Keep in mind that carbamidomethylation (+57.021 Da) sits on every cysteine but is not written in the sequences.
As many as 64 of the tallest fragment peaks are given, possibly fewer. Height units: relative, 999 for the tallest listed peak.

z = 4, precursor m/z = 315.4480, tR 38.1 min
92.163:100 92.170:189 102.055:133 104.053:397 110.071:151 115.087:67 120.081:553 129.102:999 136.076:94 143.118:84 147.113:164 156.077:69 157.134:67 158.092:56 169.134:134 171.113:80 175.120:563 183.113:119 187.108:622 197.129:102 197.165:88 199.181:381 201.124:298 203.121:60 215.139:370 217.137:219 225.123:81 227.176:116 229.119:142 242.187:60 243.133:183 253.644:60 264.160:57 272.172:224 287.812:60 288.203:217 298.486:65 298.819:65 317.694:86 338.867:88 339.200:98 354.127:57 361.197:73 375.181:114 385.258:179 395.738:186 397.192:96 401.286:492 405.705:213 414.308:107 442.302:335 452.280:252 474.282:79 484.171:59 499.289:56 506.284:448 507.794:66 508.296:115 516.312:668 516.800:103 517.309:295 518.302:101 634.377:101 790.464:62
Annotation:
- immonium E, 102.055
- immonium H, 110.071
- y1-NH3, 158.092
- y1, 175.120
- a2, 199.181
- b2, 227.176
- y4^2, 253.644
- y7^3, 264.160
- y2, 272.172
- y5^2, 317.694
- y7^2, 395.738
- y8^2, 452.280
- y4, 506.284
- y9-H2O^2, 507.794
- y9^2, 516.800
- y5, 634.377
- y7, 790.464
Suggested sequence: LLELGVKPHPR
How sure: 99%
Chemical formula: C58H99N17O14; Intensity explained: 25%; Bonds covered: 7 of 10; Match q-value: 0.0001; From protein: Protein FAM171A2 (Fam171a2, A2A699); Protein's organism: Mus musculus; Order not shown by the fragments: G5-V6, P8-H9

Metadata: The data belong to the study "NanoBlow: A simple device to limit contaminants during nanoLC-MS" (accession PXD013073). Species of origin: Mus musculus. Sample conditions: material: brain tryptic digest; dose: 100 ng peptide injected. The digest was prepared with trypsin. Data were collected with HCD fragmentation on Q Exactive.